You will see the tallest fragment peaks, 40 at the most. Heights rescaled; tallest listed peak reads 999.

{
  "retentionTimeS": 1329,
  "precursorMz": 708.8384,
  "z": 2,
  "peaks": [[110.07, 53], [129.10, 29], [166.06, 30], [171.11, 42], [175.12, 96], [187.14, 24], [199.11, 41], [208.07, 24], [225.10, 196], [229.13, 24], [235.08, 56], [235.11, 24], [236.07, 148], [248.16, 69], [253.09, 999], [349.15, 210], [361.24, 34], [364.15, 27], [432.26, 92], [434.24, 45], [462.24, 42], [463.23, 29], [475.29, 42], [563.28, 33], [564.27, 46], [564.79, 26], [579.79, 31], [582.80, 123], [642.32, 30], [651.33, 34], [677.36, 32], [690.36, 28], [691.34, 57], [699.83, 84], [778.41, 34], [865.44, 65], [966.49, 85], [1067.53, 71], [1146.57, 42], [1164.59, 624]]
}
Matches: {"DHPTTSTLTSSNR": "99%"}
PTMs: none; Chemical formula: C56H93N19O24; Calculated mass: 1415.6641 Da; Error: -1.3 ppm; Intensity explained: 73%; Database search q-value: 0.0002; From protein: CD44 antigen (CD44, P16070); Location: 525-537; Protein's organism: Homo sapiens; Precursor neutral mass: 1415.662 Da
Matched peaks:
b2	253.09
y11	1164.59
a2	225.10
y11 2+	582.80
y1	175.12
y9	966.49
p-H2O 2+	699.83
y10	1067.53
y8	865.44
b2-H2O	235.08
H immonium	110.07
y5	564.27
int PT-CO	171.11
y11-H2O	1146.57
int PT	199.11
y12 2+	651.33
y7	778.41
y6	677.36
y12-H2O 2+	642.32
y4	463.23

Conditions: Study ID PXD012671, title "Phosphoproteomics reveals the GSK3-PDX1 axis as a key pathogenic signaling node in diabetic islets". Species listed for the study: Homo sapiens and Mus musculus. Experimental condition: material: pancreatic islets. Peptides were generated by digestion with trypsin. Instrument: Q Exactive; fragmentation: HCD.